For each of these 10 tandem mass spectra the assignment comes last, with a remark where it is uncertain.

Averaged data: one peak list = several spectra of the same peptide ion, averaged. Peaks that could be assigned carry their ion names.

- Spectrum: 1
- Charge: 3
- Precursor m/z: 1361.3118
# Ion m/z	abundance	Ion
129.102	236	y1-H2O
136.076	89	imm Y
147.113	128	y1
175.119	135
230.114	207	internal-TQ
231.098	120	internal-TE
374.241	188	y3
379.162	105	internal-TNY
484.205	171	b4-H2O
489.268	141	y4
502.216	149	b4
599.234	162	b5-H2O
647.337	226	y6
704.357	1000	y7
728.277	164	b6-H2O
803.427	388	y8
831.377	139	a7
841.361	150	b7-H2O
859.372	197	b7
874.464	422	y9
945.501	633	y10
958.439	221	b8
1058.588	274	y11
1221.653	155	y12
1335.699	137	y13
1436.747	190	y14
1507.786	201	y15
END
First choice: EDKEDEIVTEEANSNTEEGLTQLATNYIAAVGGTDNLK (fairly confident, 90%)
Formula: C170H273N45O71 | Protein: PTS system N-acetylglucosamine-specific EIICBA component (nagE, P09323) | Residues: 370-407 | Organism: Escherichia coli

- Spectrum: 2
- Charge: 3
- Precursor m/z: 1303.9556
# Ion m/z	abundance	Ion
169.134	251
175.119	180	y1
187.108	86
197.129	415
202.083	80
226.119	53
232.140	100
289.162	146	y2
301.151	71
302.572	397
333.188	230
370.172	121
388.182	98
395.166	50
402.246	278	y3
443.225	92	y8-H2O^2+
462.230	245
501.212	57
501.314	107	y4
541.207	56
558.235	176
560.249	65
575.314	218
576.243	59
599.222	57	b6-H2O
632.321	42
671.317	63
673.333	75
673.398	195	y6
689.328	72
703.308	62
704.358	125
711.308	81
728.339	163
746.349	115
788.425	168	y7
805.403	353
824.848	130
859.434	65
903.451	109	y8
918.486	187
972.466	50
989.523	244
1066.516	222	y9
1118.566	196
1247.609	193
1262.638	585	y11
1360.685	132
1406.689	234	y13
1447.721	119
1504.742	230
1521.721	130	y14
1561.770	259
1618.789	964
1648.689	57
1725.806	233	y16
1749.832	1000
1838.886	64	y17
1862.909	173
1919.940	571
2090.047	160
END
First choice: ENGGMQSELMDQTN[+0.9840]LPVILLGFDGSPVYDDTAVLNR (tentative, 50%) / EN[+0.9840]GGMQSELMDQTNLPVILLGFDGSPVYDDTAVLNR (doubtful, 35%)
Too few site-determining ions to place the modification firmly.
Protein: Cellulose biosynthesis protein BcsG (bcsG, P37659) | Residues: 338-373 | Organism: Escherichia coli

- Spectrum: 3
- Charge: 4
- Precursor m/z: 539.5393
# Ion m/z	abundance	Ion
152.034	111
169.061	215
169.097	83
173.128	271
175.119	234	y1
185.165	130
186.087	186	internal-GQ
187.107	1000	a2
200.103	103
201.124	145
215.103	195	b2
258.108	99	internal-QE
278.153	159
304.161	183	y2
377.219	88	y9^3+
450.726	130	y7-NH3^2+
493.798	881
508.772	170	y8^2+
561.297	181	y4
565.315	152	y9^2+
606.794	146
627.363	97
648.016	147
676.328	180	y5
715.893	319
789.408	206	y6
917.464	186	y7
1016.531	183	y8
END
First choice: DVLREGQEVIVQIDKEER (confident, 99%)
Formula: C91H155N27O33 | Protein: Ribonuclease E (rne, P21513) | Residues: 92-109 | Organism: Escherichia coli

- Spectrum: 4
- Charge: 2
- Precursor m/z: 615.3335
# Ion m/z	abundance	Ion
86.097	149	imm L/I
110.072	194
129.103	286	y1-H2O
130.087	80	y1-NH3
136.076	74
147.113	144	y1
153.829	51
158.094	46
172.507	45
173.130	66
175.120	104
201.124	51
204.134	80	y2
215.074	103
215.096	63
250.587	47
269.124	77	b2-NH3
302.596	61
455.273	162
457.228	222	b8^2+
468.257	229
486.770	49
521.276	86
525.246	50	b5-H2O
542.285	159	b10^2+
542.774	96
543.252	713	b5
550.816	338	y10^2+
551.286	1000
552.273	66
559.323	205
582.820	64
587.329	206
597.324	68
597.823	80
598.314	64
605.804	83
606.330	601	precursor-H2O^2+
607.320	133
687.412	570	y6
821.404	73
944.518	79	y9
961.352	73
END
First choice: ERAADVRDIGK (confident, 99%)
Formula: C50H88N18O18 | Protein: Phosphoenolpyruvate-protein phosphotransferase (ptsI, P08839) | Residues: 125-135 | Organism: Escherichia coli

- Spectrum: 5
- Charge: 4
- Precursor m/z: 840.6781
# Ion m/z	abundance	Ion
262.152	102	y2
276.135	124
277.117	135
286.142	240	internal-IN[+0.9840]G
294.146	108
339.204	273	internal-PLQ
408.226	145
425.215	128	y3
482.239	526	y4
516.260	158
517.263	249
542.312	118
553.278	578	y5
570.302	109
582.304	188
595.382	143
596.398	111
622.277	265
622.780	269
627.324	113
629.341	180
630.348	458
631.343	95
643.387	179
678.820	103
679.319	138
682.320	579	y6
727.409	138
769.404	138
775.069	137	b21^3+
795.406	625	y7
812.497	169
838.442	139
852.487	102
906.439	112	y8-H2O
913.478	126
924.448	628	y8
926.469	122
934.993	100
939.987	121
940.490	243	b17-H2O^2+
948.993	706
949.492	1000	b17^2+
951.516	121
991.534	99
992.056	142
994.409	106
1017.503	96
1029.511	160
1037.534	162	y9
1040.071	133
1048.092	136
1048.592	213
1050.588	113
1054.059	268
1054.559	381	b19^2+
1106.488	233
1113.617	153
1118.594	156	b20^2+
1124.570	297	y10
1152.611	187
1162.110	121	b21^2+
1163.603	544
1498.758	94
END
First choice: E[-18.0106]GVIN[+0.9840]KDIN[+0.9840]GVVRWDFAPLQSLELEAGYSR (fairly confident, 85%)
Formula: C151H231N39O48 | Protein: Ferrienterobactin receptor (fepA, P05825) | Residues: 248-277 | Organism: Escherichia coli

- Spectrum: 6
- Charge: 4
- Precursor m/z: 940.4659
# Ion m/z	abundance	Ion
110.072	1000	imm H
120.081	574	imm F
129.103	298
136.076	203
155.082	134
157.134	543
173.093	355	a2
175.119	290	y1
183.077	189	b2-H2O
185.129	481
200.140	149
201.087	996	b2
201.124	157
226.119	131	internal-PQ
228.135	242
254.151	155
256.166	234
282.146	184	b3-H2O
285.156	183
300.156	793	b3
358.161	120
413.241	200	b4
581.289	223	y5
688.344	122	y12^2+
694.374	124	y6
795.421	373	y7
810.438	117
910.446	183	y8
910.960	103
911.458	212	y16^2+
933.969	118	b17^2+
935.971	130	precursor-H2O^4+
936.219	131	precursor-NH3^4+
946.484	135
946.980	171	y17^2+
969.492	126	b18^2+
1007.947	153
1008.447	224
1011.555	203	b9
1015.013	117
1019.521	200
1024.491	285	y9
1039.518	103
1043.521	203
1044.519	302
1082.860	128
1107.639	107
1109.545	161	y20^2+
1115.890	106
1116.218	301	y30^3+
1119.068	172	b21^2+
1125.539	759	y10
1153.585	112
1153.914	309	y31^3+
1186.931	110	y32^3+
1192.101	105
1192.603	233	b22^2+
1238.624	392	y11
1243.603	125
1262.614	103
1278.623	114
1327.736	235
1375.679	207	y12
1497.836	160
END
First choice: EAVLVDIRDPQSFAMGHAVQ[+0.9840]AFHLTNDTLGAFMR (tentative, 50%) / EAVLVDIRDPQ[+0.9840]SFAMGHAVQAFHLTNDTLGAFMR (tentative, 45%)
Too few site-determining ions to place the modification firmly.
Protein: Thiosulfate sulfurtransferase GlpE (glpE, P0A6V5) | Residues: 20-53 | Organism: Escherichia coli

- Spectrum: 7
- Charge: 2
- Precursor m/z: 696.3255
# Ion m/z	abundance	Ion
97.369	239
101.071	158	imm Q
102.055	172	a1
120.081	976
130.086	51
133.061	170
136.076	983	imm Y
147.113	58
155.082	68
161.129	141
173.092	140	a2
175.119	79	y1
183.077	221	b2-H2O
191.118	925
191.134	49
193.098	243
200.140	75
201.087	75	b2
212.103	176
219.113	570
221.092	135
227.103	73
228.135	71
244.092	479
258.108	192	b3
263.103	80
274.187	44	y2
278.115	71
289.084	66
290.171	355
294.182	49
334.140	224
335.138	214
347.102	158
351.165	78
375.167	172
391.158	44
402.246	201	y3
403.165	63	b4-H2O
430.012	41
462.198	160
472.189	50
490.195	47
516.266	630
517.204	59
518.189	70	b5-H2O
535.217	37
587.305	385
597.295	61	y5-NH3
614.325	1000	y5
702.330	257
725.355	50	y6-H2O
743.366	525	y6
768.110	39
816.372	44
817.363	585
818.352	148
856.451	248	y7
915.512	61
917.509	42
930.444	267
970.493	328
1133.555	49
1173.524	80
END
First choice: EAGYN[+0.9840]IEPDQVR (confident, 99%)
Formula: C59H90N16O23 | Protein: Bifunctional aspartokinase/homoserine dehydrogenase 2 (metL, P00562) | Residues: 683-694 | Organism: Escherichia coli

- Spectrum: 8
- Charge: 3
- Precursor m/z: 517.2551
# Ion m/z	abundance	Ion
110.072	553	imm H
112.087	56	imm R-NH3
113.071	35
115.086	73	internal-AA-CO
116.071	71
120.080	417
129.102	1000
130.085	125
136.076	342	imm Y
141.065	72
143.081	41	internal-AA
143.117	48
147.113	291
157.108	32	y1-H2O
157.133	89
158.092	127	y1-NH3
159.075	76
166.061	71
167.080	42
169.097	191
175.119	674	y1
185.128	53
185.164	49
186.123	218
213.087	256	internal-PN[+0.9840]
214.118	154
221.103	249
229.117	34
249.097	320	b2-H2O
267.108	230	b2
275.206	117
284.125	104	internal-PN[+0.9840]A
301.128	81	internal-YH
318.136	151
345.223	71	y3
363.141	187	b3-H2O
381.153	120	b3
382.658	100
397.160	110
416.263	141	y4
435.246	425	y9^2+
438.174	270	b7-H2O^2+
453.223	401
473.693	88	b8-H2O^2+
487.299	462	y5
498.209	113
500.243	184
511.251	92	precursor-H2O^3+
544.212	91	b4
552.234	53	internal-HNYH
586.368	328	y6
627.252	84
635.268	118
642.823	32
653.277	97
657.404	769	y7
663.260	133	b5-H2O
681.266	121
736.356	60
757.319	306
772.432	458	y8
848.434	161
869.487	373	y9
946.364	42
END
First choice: EHNYHPN[+0.9840]AVAAGLR (confident, 99%)
Formula: C67H100N22O21 | Protein: Catabolite repressor/activator (cra, P0ACP1) | Residues: 44-57 | Organism: Escherichia coli

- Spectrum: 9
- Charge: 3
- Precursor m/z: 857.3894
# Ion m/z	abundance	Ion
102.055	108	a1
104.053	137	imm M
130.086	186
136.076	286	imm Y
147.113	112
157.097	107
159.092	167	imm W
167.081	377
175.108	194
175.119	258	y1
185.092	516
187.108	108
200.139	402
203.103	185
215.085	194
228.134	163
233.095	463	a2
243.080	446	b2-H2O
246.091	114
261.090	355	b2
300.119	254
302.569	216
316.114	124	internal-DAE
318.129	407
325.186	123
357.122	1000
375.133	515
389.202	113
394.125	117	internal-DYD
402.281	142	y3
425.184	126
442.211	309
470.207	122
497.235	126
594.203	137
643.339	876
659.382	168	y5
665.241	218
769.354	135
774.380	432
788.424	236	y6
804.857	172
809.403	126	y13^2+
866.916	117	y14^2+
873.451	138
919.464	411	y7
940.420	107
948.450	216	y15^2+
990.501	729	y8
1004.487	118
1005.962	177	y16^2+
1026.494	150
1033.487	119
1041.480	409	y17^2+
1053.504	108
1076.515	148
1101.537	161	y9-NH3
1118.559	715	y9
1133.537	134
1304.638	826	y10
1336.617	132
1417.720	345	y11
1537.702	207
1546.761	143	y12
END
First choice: EMN[+0.9840]IADYDAELWQAMEQEKVR (confident, 99%)
Formula: C110H168N28O39S2 | Protein: Serine hydroxymethyltransferase (glyA, P0A825) | Residues: 5-25 | Organism: Escherichia coli

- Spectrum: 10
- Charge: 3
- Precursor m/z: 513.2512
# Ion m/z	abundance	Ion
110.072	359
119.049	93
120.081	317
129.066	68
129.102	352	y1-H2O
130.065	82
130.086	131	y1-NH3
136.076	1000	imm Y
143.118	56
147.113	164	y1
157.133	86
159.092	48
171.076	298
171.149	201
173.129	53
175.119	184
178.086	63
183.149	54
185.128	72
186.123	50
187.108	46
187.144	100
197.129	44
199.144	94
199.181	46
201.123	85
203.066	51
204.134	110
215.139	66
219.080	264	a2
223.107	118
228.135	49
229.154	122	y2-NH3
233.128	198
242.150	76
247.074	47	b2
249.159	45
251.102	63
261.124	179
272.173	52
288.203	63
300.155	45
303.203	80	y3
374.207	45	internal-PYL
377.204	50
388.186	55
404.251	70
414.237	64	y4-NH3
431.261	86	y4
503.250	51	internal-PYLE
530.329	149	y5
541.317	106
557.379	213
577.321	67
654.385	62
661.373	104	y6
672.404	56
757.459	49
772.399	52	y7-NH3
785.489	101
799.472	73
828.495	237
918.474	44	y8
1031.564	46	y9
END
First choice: DMPYLEQMVQGVK (confident, 98%)
Formula: C67H108N16O21S2 | Protein: Biotin synthase (bioB, P12996) | Residues: 109-121 | Organism: Escherichia coli

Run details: Sampled organism(s): Escherichia coli. Fragmented by HCD.